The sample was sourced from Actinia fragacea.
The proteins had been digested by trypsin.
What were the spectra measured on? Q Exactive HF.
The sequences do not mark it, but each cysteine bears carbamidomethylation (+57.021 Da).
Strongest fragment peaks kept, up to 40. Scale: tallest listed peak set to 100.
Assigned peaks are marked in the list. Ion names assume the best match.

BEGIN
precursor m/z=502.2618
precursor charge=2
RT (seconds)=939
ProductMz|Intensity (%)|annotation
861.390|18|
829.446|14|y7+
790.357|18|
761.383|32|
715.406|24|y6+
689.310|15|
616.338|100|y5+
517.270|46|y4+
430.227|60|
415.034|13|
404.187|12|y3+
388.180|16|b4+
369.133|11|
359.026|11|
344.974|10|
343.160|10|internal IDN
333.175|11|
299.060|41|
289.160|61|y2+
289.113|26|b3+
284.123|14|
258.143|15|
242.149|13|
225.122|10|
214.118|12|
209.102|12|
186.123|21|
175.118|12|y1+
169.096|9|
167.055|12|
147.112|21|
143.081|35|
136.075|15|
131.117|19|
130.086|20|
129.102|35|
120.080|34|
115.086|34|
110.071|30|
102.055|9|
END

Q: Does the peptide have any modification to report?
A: Negative.

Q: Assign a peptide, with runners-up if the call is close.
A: SSNVVIDNR
Estimated probability: 0.99
Competing matches: nothing close

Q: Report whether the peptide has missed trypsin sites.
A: Zero missed sites.